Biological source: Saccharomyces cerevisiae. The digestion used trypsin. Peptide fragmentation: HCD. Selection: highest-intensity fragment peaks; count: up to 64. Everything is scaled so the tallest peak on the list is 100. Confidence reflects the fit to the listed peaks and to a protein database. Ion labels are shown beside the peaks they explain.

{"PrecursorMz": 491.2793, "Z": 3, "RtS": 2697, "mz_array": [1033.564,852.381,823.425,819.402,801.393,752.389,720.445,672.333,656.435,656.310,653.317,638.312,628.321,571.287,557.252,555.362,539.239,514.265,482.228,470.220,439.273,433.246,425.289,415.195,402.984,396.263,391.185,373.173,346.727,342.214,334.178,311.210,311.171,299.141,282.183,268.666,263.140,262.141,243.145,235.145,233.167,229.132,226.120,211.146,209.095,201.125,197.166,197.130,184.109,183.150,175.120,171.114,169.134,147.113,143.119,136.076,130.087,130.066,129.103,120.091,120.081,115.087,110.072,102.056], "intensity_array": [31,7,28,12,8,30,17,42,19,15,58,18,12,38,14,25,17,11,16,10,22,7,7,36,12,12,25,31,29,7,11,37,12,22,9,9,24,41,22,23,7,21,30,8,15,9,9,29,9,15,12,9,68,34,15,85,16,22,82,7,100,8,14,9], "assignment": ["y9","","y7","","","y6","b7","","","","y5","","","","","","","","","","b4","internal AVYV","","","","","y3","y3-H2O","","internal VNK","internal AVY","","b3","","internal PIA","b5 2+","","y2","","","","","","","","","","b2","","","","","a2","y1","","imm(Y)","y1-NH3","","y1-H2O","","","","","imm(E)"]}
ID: PVNKPIAVYVEDK
Probability: 99%
Modified residues: none
Molecular formula: C68H110N16O20
Calculated monoisotopic mass: 1470.8082 Da
Precursor mass error: +5.3 ppm
Observed mass: 1470.816 Da
Termini: one end was not made by the enzyme
Order taken from the database: P1-V2, Y9-V10